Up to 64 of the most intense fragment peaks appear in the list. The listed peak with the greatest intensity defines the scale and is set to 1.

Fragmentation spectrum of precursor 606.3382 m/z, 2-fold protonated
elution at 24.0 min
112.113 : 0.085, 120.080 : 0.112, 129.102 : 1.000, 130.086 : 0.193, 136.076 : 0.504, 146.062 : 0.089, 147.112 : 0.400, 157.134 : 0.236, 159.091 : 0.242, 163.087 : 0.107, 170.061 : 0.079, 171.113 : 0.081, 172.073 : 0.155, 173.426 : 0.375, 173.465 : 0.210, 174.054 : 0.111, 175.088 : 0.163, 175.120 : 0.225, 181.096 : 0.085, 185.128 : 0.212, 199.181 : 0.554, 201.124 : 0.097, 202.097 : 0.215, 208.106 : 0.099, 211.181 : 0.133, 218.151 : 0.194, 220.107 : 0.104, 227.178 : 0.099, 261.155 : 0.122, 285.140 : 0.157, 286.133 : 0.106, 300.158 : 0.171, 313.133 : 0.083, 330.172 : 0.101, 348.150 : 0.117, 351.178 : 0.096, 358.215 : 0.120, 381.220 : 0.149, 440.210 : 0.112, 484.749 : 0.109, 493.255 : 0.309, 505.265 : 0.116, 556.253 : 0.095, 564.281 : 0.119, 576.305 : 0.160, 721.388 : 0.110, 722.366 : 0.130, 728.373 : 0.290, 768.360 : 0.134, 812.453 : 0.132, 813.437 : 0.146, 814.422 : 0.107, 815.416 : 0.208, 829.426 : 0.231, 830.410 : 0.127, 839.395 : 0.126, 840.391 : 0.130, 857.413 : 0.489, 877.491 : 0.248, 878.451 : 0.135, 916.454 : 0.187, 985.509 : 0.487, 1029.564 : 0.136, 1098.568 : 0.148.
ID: IIKEAFEYAK
Est. probability: 0.99
Mods: none | Molecular formula: C58H90N12O16 | Backbone bonds with an ion: 7 of 9
Annotation: 120.080 (F immonium), 129.102 (y1-H2O), 130.086 (y1-NH3), 136.076 (Y immonium), 147.112 (y1), 199.181 (a2), 201.124 (y2-NH3), 218.151 (y2), 227.178 (b2), 381.220 (y3), 484.749 (y8-NH3++), 493.255 (y8++), 728.373 (y6), 813.437 (b7-H2O), 814.422 (b7-NH3), 839.395 (y7-H2O), 840.391 (y7-NH3), 857.413 (y7), 985.509 (y8), 1098.568 (y9)

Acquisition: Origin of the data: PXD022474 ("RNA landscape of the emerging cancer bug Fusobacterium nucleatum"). The sample under study is from Fusobacterium nucleatum subsp. nucleatum ATCC 23726. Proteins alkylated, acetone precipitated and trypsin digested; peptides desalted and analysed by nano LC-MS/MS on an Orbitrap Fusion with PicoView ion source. Digestion of the proteins employed trypsin. For these measurements the instrument was Orbitrap Fusion and fragmentation was done by HCD.